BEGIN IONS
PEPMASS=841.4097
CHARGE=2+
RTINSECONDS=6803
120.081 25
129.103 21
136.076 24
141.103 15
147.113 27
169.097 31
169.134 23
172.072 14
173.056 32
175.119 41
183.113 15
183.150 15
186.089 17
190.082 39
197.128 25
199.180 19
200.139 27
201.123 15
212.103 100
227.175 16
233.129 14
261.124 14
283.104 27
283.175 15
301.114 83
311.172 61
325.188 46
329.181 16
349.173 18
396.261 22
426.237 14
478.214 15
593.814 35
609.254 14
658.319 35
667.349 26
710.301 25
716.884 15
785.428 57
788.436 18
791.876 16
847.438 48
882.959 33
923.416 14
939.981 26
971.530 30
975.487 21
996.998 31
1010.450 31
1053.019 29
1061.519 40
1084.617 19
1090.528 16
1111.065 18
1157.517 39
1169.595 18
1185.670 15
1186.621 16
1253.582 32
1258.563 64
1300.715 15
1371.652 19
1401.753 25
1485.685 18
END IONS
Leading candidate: VPNITFSNVTMESDK
Reliability: 99%
Modifications: none
Elemental formula: C72H116N18O26S
Calculated mass: 1680.8029 Da
Error: +1.2 ppm
Explained intensity: 30%
Cleavages seen: 12 of 14
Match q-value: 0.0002
Protein: Probable clathrin heavy chain 1 (chc-1, P34574)
Measured neutral mass: 1680.805 Da
Fragment assignments: 147.113: y1, 349.173: y3, 478.214: y4, 609.254: y5, 710.301: y6, 923.416: y8, 1010.450: y9, 1157.517: y10, 1258.563: y11, 1371.652: y12, 1485.685: y13, 791.876: y14 2+, 197.128: b2, 311.172: b3, 129.103: y1-H2O, 169.134: a2, 283.175: a3, 325.188: internal PNI, 426.237: internal PNIT, 120.081: imm F
Looks chimeric with: AGTVVYDFAVPEEQR/2 at m/z 840.92, with 175.119: y1, 329.181: b4, 658.319: y5, 975.487: y8, 1253.582: y10

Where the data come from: The study's record names Caenorhabditis elegans and Homo sapiens. The proteins were cleaved with trypsin. How were the spectra acquired? On Q Exactive HF, using HCD.